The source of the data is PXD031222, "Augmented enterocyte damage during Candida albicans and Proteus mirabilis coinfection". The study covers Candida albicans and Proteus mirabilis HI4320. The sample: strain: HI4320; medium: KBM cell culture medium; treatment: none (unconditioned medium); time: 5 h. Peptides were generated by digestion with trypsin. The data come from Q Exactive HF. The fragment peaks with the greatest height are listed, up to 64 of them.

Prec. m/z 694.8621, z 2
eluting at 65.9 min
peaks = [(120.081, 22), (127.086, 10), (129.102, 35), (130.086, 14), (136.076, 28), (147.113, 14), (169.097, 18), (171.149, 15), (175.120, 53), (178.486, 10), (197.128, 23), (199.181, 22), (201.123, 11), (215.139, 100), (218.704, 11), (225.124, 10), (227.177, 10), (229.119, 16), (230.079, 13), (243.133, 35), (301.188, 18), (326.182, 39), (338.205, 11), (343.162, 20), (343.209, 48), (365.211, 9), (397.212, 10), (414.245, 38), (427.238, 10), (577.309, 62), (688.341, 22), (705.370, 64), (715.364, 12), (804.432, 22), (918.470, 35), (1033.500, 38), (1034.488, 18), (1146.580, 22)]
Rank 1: ELLDNVQYAPAR - 99%
PTMs: none
Calculated mass: 1387.7096 Da
Error: +0.0 ppm
Share of listed intensity explained: 76%
Backbone bonds with an ion: 9 of 11
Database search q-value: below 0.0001
From protein: DNA polymerase III subunit gamma/tau (dnaX, B4EU77)
Organism: Proteus mirabilis
Observed mass: 1387.710 Da
Stretches of unproven order: E1-L2, P10-A11
What each peak is: a2 215.139; y6 705.370; y5 577.309; y1 175.120; y3 343.209; y3-NH3 326.182; y9 1033.500; y4 414.245; y8 918.470; b2 243.133; Y immonium 136.076; int LL-CO 199.181; y7 804.432; y6-NH3 688.341; y10 1146.580; int LDN 343.162; int AP 169.097; int LD 229.119; int LD-CO 201.123; b3-H2O 338.205; y4-NH3 397.212; b2-H2O 225.124; int LL 227.177